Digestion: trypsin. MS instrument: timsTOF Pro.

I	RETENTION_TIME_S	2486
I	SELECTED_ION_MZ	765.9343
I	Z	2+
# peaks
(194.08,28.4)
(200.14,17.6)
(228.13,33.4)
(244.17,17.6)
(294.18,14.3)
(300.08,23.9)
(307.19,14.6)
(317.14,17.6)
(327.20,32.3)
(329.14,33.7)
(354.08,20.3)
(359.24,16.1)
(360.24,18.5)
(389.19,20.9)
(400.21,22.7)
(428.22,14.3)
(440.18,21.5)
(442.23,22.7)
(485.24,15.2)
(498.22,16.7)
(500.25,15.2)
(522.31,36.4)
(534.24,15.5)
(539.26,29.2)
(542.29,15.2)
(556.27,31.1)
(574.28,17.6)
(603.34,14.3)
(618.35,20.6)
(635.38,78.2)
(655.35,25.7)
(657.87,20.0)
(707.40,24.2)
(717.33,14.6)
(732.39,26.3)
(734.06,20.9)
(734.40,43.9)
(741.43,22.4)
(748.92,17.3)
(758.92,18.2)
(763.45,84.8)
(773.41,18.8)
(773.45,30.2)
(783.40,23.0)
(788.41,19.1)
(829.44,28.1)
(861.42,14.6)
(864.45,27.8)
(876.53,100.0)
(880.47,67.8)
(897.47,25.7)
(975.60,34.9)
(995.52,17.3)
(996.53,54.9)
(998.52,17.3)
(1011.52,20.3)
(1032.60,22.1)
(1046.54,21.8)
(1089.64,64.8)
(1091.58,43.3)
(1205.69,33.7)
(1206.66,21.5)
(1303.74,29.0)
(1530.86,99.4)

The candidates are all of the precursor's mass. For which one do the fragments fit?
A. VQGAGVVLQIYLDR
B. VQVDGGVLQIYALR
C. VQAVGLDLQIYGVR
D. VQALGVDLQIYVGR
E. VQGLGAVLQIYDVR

It is B, VQVDGGVLQIYALR. Matched b and y ion counts: 2 for A, 14 for B, 2 for C, 2 for D and 2 for E.

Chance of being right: 99%
Ions assigned: 200.14 is a2, 228.13 is b2, 327.20 is b3, 359.24 is y3, 442.23 is b4, 522.31 is y4, 556.27 is b6, 635.38 is y5, 655.35 is b7, 707.40 is y13-H2O^2, 763.45 is y6, 876.53 is y7, 975.60 is y8, 1032.60 is y9, 1089.64 is y10, 1303.74 is y12, 1530.86 is precursor